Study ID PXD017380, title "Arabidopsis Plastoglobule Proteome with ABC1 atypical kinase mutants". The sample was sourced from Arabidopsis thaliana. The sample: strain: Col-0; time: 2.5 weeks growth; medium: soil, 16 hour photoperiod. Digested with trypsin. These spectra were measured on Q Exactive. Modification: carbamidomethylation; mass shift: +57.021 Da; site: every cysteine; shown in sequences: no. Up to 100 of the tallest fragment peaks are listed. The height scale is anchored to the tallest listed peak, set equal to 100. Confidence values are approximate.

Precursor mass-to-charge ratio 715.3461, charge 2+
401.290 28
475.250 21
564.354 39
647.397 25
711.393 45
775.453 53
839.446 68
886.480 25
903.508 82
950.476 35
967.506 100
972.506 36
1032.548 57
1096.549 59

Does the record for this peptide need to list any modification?
Yes. The peptide carries the following: oxidation on M7.

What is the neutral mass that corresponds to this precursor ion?
It is 1428.678 Da, since (m/z − 1.00728) × 2 gives that value.

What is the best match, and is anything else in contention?
ADFEQQM[+15.9949]YILR
Certainty: 99%

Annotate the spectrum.
m/z 401.290: y3
m/z 564.354: y4
m/z 711.393: y5
m/z 775.453: y6-CH4SO
m/z 839.446: y6
m/z 903.508: y7-CH4SO
m/z 950.476: y7-NH3
m/z 967.506: y7
m/z 1032.548: y8-CH4SO
m/z 1096.549: y8

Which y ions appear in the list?
y3, y4, y5, y6, y7 and y8.

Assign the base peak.
That's y7 at m/z 967.506, in other words the last 7 residues (QQMYILR), charge 1+.

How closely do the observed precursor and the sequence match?
+4.8 ppm, based on a calculated m/z of 715.3427.